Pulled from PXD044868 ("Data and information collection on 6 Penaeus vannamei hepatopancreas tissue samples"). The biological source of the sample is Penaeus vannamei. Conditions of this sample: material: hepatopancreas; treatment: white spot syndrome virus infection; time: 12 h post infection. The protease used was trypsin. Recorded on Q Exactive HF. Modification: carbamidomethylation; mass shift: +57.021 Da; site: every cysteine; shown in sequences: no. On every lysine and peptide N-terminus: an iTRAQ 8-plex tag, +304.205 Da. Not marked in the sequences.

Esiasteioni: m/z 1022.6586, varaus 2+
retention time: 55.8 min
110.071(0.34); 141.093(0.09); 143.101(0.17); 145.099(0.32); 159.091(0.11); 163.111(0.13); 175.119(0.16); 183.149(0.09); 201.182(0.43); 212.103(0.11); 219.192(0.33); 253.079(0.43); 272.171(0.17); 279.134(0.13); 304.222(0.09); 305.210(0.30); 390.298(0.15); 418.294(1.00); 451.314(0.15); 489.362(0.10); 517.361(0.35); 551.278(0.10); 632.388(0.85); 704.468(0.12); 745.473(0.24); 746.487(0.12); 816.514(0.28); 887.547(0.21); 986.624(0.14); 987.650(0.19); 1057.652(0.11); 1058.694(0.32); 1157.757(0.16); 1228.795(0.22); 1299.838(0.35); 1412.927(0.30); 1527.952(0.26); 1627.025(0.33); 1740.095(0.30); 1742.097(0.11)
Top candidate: LVDIAAVAALVKPR
Certainty: 99%
Formula: C80[13C]14H166N24[15N]2O23; Bonds covered: 11 of 13; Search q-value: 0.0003; Protein: cystathionine gamma-lyase (C7M84_006448, A0A423TEZ4); Organism: Penaeus vannamei; Order not shown by the fragments: A9-V11
Marked peaks: 418.294 = b1 | 632.388 = b3 | 1299.838 = y10 | 517.361 = b2 | 1627.025 = y13 | 1058.694 = y7 | 1412.927 = y11 | 305.210 = tag ion | 816.514 = b5 | 1527.952 = y12 | 745.473 = b4 | 1228.795 = y9 | 887.547 = b6 | 987.650 = y6 | 272.171 = y2 | 175.119 = y1 | 1157.757 = y8 | 390.298 = a1 | 986.624 = b7 | 704.468 = y3 | 1057.652 = b8 | 489.362 = a2